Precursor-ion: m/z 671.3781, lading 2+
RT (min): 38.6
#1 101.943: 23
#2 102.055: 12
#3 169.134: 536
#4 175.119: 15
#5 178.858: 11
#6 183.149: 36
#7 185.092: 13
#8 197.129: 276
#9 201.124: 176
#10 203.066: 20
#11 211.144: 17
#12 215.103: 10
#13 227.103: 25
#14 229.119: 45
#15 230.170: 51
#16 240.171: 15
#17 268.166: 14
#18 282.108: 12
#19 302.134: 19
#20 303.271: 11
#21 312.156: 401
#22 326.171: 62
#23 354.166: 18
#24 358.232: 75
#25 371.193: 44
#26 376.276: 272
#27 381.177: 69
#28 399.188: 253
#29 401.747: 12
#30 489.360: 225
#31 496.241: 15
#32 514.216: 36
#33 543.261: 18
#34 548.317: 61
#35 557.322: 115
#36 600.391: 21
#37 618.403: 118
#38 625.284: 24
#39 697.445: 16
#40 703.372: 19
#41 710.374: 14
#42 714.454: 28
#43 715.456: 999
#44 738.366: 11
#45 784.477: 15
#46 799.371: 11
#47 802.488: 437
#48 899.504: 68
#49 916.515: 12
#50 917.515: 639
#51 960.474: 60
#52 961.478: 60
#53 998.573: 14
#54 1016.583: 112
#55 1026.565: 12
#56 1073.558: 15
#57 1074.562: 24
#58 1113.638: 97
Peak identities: {"y1": 376.276, "y2": 489.360, "y3": 618.403, "y4": 715.456, "y5": 802.488, "y5^2": 401.747, "y6": 917.515, "y7": 1016.583, "y8": 1113.638, "y8^2": 557.322, "b2": 229.119, "b3": 326.171, "y3-H2O": 600.391, "y4-H2O": 697.445, "y5-H2O": 784.477, "y6-H2O": 899.504, "y7-H2O": 998.573, "y8-H2O^2": 548.317, "a2": 201.124, "int PV-CO": 169.134, "int IP-CO": 183.149, "int SP": 185.092, "int PV": 197.129, "int DS": 203.066, "int IP": 211.144, "int VD": 215.103, "int PE": 227.103, "int VDS": 302.134, "int PVD": 312.156, "int PVDS": 399.188, "int PVDSP": 496.241, "int PVDSPE": 625.284, "Imm-E": 102.055, "tag ion": 230.170}
Peptide candidates:
1) DIPVDSPELK[TMT6plex] - almost certain
Mods: a TMT 6/10/11-plex tag on K10; Elemental formula: C57[13C]4H101N12[15N]O20; Error: +1.9 ppm; Share of listed intensity explained: 89%; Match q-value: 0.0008

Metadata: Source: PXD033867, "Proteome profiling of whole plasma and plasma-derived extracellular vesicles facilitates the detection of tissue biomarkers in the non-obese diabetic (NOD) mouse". The sample is from Mus musculus. Experimental condition: strain: NOD; fraction: HiRIEF fraction 02. Proteolytic enzyme: trypsin. Mass spectrometer Q Exactive HF, fragmentation HCD.